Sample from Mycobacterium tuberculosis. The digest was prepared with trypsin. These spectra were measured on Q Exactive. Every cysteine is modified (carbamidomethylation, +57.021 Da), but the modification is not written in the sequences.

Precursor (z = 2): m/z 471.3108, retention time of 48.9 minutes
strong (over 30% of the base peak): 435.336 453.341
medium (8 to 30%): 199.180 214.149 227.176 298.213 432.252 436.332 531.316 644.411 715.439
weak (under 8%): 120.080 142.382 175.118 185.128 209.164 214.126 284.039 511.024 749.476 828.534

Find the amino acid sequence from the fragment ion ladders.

The 2+ precursor ion, m/z 471.3108, has neutral mass 940.607 Da.

Reading from the C-terminal end, the y series starts at water plus a proton (19.018):
y1 175.118: +156.100 = R
y(n) 432.252: +257.134 = a gap that could be A + W, or E + K, or R + T
y(n) 531.316: +99.064 = V
y(n) 644.411: +113.095 = L/I
y(n) 715.439: +71.028 = A
y(n) 828.534: +113.095 = L/I
From the end of the y ladder to the whole peptide (MH+): 113.08 = L/I

Take a proton (1.007) as the start and read the b series from the N-terminus:
b2 227.176: +226.169 = maybe L/I + L/I
b3 298.213: +71.037 = A

These singly charged ions give only part of the sequence: LLALV[gap 257.134]R. Read L as L or I.

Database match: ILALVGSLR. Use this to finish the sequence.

- GSL: calculated 257.138, observed 257.134
Total: 940.607 Da calculated, 940.607 Da from the precursor.

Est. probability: 0.99
Peaks accounted for: y1 175.118 | a2 199.180 | b2-H2O 209.164 | b2 227.176 | b3 298.213 | y4 432.252 | y5 531.316 | y6 644.411 | y7 715.439 | y8 828.534